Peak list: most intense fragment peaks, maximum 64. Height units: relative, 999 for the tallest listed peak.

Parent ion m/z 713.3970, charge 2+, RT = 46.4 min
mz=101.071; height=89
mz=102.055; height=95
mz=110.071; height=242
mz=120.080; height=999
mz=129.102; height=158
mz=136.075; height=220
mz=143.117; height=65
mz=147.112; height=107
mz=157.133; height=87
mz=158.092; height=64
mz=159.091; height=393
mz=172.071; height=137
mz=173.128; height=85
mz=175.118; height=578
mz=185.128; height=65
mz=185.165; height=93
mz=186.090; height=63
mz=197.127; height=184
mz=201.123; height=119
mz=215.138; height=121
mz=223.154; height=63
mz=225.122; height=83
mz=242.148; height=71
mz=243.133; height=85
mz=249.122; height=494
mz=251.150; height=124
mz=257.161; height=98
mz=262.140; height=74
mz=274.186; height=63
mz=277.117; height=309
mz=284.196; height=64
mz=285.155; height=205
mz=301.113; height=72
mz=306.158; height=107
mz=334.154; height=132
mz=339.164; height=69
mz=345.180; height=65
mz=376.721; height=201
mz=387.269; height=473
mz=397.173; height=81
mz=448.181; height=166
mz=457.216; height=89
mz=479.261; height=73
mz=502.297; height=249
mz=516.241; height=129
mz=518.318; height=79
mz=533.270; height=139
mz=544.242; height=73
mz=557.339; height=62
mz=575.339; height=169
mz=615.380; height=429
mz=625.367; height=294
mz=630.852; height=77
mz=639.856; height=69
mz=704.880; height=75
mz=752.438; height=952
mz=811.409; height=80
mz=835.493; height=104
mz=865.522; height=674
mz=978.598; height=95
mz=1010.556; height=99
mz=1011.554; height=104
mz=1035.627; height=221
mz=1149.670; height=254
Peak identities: 175.118 (y1+); 274.186 (y2+); 387.269 (y3+); 502.297 (y4+); 615.380 (y5+); 752.438 (y6+); 376.721 (y6++); 865.522 (y7+); 978.598 (y8+); 1035.627 (y9+); 518.318 (y9++); 1149.670 (y10+); 575.339 (y10++); 639.856 (y11++); 277.117 (b2+); 448.181 (b4+); 811.409 (b7+); 158.092 (y1-NH3+); 257.161 (y2-NH3+); 630.852 (y11-H2O++); 544.242 (b5-NH3+); 249.122 (a2+); 704.880 (p-NH3++); 172.071 (internal-NG); 223.154 (internal-LH-CO); 251.150 (internal-LH); 284.196 (internal-GLL); 285.155 (internal-NGL); 301.113 (internal-ENG); 479.261 (internal-LHID); 102.055 (immonium E); 110.071 (immonium H); 120.080 (immonium F)
Hits:
1) FENGLLHIDLVR (confidence 99%)
Modifications: none | Elemental formula: C65H104N18O18 | Theoretical neutral mass: 1424.7776 Da | Bond coverage: 11 of 11 | Measured neutral mass: 1424.779 Da | Order taken from the database: none

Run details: Enzymatic digestion was performed using trypsin. Run on Q Exactive HF-X.